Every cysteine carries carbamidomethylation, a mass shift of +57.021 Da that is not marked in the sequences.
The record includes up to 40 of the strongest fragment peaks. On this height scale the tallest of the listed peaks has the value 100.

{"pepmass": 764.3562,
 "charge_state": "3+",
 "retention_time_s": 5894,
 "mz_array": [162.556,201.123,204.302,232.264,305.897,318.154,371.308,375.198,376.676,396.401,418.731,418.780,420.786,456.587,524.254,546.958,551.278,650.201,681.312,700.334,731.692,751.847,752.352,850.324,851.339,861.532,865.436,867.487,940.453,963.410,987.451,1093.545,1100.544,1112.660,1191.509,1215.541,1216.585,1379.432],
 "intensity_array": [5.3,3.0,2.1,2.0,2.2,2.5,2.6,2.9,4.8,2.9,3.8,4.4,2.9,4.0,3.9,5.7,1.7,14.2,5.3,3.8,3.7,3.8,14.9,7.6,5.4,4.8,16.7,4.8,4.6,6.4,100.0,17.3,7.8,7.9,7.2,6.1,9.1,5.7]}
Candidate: S(+79.97)HNNFVAIIDLPEGEHQYK (prob. 0.90)
Formula: C99H148N27O34P; Calculated mass: 2290.0420 Da; Precursor mass error: +2.1 ppm; Intensity explained: 63%; Backbone bonds with an ion: 5 of 18; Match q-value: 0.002
Peaks accounted for: 376.676 b7-H3PO4(2+), 681.312 b6-H3PO4, 731.692 p-H3PO4(3+), 752.352 b7-H3PO4, 850.324 b7, 865.436 b8-H3PO4, 963.410 b8, 987.451 y8, 1093.545 b10-H3PO4, 1100.544 y9, 1191.509 b10, 1215.541 y10

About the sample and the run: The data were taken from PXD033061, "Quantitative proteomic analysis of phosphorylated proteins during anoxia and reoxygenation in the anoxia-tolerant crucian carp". The analysed material came from Carassius carassius. Recorded for this sample: material: brain; extract: phosphopeptides (TiO2 enrichment). Digest: trypsin. Measured on Q Exactive.